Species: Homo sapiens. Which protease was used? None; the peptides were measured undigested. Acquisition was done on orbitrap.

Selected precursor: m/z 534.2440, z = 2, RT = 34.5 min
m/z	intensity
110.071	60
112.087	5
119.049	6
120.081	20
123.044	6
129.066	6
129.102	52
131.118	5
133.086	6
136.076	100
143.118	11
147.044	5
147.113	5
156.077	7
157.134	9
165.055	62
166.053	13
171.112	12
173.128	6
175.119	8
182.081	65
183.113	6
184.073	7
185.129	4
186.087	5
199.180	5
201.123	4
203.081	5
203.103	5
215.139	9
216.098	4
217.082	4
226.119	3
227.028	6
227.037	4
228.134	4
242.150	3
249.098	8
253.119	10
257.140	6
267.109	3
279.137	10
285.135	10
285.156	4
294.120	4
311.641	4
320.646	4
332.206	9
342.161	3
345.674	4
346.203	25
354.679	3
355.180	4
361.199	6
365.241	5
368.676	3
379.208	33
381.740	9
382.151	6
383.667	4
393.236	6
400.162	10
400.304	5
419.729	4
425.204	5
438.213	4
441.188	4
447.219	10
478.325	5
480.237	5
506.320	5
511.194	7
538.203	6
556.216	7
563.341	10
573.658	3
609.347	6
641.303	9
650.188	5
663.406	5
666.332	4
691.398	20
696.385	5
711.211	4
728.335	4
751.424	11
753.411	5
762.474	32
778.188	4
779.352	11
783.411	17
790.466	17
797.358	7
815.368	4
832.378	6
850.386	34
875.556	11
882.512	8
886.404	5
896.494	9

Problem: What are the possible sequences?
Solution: LQHFDSSAY (near certain)

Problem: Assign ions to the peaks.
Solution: 182.081: y1 +Y; 253.119: y2 +A; 242.150: b2 +LQ; 379.208: b3 +H; 641.303: b5 +FD; 728.335: b6 +S; 815.368: b7 +S; 886.404: b8 +A; 361.199: b3-H2O; 797.358: b7-H2O; 400.162: int. HFD; 110.071: imm H; 120.081: imm F; 136.076: imm Y

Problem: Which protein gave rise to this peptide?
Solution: Laminin subunit alpha-4 (LAMA4, Q16363), residues 766 to 774.

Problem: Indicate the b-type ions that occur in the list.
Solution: b2, b3, b5, b6, b7 and b8.

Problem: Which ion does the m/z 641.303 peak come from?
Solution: The peak at m/z 641.303 comes from b5, that is, the first 5 residues (LQHFD), charge 1+.

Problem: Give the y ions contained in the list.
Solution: y1 and y2.